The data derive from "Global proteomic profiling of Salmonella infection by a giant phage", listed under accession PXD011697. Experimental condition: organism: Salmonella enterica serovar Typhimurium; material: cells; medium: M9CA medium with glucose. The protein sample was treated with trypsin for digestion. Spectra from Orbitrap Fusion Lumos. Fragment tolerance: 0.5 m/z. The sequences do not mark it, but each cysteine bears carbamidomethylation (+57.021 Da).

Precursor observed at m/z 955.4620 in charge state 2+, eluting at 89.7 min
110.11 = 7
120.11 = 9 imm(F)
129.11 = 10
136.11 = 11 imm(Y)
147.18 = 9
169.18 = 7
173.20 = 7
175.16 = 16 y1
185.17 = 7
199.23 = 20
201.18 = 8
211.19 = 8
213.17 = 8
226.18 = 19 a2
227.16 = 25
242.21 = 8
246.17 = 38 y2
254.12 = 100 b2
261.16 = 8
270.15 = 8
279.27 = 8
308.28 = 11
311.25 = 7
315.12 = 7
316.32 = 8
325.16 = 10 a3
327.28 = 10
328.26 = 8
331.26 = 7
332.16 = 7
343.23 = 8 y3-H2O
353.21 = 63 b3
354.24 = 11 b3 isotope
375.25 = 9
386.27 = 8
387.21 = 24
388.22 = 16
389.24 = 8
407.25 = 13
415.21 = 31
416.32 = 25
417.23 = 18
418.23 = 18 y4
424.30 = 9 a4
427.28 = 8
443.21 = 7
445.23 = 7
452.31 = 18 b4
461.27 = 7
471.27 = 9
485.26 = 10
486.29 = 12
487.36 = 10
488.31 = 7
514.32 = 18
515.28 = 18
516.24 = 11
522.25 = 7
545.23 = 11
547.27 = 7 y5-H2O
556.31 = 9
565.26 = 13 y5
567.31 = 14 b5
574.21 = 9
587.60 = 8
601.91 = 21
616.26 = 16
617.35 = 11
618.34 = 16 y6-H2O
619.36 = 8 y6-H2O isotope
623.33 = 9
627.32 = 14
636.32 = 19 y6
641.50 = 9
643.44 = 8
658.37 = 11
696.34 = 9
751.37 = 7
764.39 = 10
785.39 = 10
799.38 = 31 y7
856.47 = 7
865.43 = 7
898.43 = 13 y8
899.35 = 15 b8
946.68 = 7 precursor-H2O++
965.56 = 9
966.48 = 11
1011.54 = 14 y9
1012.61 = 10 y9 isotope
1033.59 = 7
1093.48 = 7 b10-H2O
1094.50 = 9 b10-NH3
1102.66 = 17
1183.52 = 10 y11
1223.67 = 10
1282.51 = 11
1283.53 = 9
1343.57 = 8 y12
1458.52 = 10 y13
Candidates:
* [Delta:H(2)C(2)]-LNVVDCGDLVYAFGDAR (confidence 90%)
Mods: an acetaldehyde adduct on the N-terminus
Theoretical neutral mass: 1908.9040 Da
Precursor error: +2.9 ppm
Share of listed intensity explained: 42%
Backbone bonds with an ion: 13 of 16
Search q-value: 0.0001
Residues the ladder does not order: L1-N2, G7-D8, G14-D15